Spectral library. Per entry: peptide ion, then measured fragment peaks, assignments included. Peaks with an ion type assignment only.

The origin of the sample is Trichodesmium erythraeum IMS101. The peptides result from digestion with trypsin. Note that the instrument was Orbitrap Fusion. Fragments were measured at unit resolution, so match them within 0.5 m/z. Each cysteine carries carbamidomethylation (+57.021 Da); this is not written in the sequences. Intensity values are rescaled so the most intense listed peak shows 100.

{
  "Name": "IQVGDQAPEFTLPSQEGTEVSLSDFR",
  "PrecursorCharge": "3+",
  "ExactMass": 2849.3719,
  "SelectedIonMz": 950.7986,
  "MZ": [1551.6, 1534.6, 1454.6, 1240.6, 1239.5, 1222.5, 1111.5, 1110.5, 1092.4, 1054.5, 1053.5, 824.4, 823.4, 776.8, 725.3, 724.3, 713.4, 712.3, 694.3, 637.4, 624.3, 524.2, 437.2, 341.2, 322.2, 313.2, 242.1],
  "abundance": [55, 13, 13, 27, 40, 12, 61, 73, 12, 12, 16, 33, 53, 18, 30, 61, 16, 53, 15, 17, 13, 31, 12, 12, 100, 22, 31],
  "label": ["y14", "y14-NH3", "y13", "y11 isotope", "y11", "y11-NH3", "y10 isotope", "y10", "y10-H2O", "y9 isotope", "y9", "y7 isotope", "y7", "y14++", "y6 isotope", "y6", "b7 isotope", "b7", "b7-H2O", "y5", "b6-NH3", "y4", "y3", "b3", "y2", "a3", "b2"]
}
Estimated confidence: 99%

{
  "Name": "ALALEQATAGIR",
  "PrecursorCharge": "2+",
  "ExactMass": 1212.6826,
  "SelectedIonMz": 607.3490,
  "MZ": [1030.5, 1029.6, 959.5, 958.5, 846.4, 845.4, 827.4, 717.4, 716.4, 699.4, 698.4, 589.3, 588.3, 571.3, 518.3, 517.3, 416.3, 369.1, 345.2, 341.2, 328.2, 256.2, 185.1, 175.1, 157.1],
  "abundance": [25, 47, 21, 43, 44, 100, 14, 23, 70, 13, 7, 9, 42, 6, 9, 28, 16, 6, 10, 8, 5, 39, 54, 20, 48],
  "label": ["y10 isotope", "y10", "y9 isotope", "y9", "y8 isotope", "y8", "y8-H2O", "y7 isotope", "y7", "y7-NH3", "y7-H2O", "y6 isotope", "y6", "y6-NH3", "y5 isotope", "y5", "y4", "b4", "y3", "a4", "y3-NH3", "b3", "b2", "y1", "a2"]
}
Estimated confidence: 99%

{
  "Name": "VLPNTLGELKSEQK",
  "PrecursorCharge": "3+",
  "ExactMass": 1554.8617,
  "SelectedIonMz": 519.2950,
  "MZ": [1031.5, 919.4, 918.4, 695.2, 672.4, 491.2, 473.3, 459.8, 448.9, 275.1, 258.2, 185.2, 147.1],
  "abundance": [37, 51, 83, 28, 36, 46, 31, 32, 35, 31, 33, 100, 31],
  "label": ["y9", "y8 isotope", "y8", "b7", "y12++", "y4", "y4-H2O", "y8++", "y12+++", "y2", "y2-NH3", "a2", "y1"]
}
Estimated confidence: 99%